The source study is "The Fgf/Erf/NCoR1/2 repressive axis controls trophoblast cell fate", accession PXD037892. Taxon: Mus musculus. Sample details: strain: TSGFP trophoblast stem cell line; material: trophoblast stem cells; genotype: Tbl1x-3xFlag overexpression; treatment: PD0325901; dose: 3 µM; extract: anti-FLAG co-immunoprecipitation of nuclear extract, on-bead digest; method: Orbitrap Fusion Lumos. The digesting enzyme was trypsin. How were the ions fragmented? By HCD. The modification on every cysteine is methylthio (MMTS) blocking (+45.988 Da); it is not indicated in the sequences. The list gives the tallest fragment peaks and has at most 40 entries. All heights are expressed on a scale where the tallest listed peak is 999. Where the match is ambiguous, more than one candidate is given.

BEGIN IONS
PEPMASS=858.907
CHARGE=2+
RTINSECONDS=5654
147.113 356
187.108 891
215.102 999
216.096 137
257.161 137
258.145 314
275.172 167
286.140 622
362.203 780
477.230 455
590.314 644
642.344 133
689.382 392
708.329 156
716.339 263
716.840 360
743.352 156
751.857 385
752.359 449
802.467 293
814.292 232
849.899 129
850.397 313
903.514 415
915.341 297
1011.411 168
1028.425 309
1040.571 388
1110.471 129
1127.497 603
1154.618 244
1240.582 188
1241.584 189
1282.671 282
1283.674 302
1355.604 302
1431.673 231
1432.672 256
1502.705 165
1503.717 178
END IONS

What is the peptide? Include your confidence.
#1 DVACGANHTLVLDSQK (0.99)

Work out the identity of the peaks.
215.102 -> b2; 187.108 -> a2; 362.203 -> y3; 590.314 -> y5; 286.140 -> b3; 1127.497 -> b11; 477.230 -> y4; 752.359 -> y14 2+ isotope; 903.514 -> y8; 689.382 -> y6; 1040.571 -> y9; 751.857 -> y14 2+; 716.840 -> y13 2+ isotope; 147.113 -> y1; 258.145 -> a3; 850.397 -> precursor-NH3 2+; 1028.425 -> b10; 1283.674 -> y12 isotope; 1355.604 -> b13; 915.341 -> b9; 802.467 -> y7; 1282.671 -> y12; 716.339 -> y13 2+; 1432.672 -> y13 isotope; 1154.618 -> y10; 814.292 -> b8; 1431.673 -> y13; 1241.584 -> b12 isotope; 1240.582 -> b12; 1503.717 -> y14 isotope; 275.172 -> y2; 1502.705 -> y14; 216.096 -> internal SQ; 257.161 -> y2-H2O; 849.899 -> precursor-H2O 2+; 1110.471 -> b11-NH3

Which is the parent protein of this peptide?
Protein RCC2 (Rcc2, Q8BK67), residues 332 to 347.

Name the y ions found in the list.
y1, y2, y3, y4, y5, y6, y7, y8, y9, y10, y12, y13 and y14.

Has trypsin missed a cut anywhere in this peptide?
Missed sites: 0.